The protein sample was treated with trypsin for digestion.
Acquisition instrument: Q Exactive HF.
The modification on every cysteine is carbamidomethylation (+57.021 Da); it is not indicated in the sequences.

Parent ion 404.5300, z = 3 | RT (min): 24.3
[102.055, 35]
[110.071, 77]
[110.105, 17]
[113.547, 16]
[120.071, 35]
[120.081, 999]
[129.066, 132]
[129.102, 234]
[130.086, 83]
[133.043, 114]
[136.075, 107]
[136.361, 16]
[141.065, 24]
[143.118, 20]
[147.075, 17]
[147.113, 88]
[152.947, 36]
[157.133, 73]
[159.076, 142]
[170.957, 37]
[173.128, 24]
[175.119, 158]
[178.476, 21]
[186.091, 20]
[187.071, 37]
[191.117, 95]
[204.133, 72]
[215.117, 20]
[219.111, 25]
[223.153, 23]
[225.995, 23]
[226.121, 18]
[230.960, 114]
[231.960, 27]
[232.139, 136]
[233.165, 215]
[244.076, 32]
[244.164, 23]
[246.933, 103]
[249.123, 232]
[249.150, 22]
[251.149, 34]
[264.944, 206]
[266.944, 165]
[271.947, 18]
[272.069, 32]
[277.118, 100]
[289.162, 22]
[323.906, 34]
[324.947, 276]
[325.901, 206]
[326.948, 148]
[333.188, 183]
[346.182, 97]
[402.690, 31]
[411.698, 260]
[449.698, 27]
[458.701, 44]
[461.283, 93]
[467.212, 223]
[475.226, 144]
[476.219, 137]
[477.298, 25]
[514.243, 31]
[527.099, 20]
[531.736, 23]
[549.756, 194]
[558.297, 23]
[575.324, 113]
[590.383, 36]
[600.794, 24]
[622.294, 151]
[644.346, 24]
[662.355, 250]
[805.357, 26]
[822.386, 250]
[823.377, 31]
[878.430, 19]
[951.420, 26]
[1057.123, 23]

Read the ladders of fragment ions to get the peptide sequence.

For the precursor at m/z 404.5300 in charge state 3+, the neutral mass is 1210.568 Da.

y ladder (C-terminus first), start = water + proton (19.018):
y1 175.119: +156.101 = R
y2 232.139: +57.020 = G
y3 333.188: +101.049 = T
y4 461.283: +128.095 = K
y5 575.324: +114.041 = N
y6 662.355: +87.031 = S
y7 822.386: +160.031 = C(+57.02)
y8 951.420: +129.034 = E
Going from the last y ion to the whole peptide (MH+): 260.16 = a gap that may be F + L/I (this step gives no order)

Putting the steps together: {260.16}ECSNKTGR. This is not a full sequence.

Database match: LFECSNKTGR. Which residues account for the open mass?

260.16 Da is LF, whose residues add up to 260.152.
Whole peptide: calculated 1210.576 Da, measured 1210.568.

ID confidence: 90%
Fragment assignments:
m/z 175.119: y1
m/z 232.139: y2
m/z 333.188: y3
m/z 461.283: y4
m/z 575.324: y5
m/z 662.355: y6
m/z 822.386: y7
m/z 411.698: y7²⁺
m/z 951.420: y8
m/z 476.219: y8²⁺
m/z 549.756: y9²⁺
m/z 215.117: y2-NH3
m/z 558.297: y5-NH3
m/z 644.346: y6-H2O
m/z 805.357: y7-NH3
m/z 402.690: y7-H2O²⁺
m/z 467.212: y8-H2O²⁺
m/z 233.165: a2
m/z 141.065: int. TG-H2O
m/z 159.076: int. TG
m/z 249.123: int. FE-CO
m/z 277.118: int. FE
m/z 102.055: immonium E
m/z 120.081: immonium F
m/z 133.043: immonium C(cam)